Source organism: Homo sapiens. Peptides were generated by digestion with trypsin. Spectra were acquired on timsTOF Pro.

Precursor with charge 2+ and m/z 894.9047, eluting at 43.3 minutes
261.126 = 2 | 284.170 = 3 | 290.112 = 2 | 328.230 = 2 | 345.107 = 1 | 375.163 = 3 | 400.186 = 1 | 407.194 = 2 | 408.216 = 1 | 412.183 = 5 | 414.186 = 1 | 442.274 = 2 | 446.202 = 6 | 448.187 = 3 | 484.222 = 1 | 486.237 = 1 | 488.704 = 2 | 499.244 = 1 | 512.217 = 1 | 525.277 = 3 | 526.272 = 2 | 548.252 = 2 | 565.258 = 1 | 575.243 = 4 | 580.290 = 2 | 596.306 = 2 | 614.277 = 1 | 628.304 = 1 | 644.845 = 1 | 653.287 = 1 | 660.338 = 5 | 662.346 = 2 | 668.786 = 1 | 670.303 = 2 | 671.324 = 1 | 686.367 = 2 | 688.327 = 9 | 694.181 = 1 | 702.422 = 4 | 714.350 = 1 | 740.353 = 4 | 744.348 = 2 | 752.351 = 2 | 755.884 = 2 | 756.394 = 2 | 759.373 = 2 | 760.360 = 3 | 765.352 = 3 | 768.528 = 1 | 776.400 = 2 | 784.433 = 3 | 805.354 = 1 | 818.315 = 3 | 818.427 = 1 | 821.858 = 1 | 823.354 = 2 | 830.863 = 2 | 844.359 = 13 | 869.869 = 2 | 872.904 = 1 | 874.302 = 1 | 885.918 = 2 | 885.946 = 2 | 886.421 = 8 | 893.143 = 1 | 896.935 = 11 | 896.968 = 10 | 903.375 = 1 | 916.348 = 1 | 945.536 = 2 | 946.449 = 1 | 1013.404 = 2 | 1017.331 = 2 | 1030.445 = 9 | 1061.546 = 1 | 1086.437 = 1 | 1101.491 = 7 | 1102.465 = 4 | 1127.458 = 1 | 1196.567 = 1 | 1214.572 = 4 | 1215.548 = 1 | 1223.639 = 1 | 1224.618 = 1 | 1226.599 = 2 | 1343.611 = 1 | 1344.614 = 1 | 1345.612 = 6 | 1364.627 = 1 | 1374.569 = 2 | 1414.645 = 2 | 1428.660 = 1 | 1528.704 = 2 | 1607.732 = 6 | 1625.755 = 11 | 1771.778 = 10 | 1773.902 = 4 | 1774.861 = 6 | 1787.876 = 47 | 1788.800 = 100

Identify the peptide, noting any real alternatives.
- YPNAELAWC(pam)QEEHK (99%)

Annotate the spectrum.
* 261.126 = b2
* 284.170 = y2
* 375.163 = b3
* 412.183 = internal PNAE
* 446.202 = b4
* 575.243 = b5
* 596.306 = internal PNAELA
* 653.287 = y5-17
* 660.338 = a6
* 670.303 = y5
* 688.327 = b6
* 759.373 = b7
* 821.858 = b13^2
* 844.359 = y6
* 1013.404 = y7-17
* 1030.445 = y7
* 1101.491 = y8
* 1102.465 = b9-17
* 1196.567 = y9-18
* 1214.572 = y9
* 1343.611 = y10
* 1344.614 = y10+i
* 1414.645 = y11
* 1528.704 = y12
* 1607.732 = y13-18
* 1625.755 = y13
* 1788.800 = precursor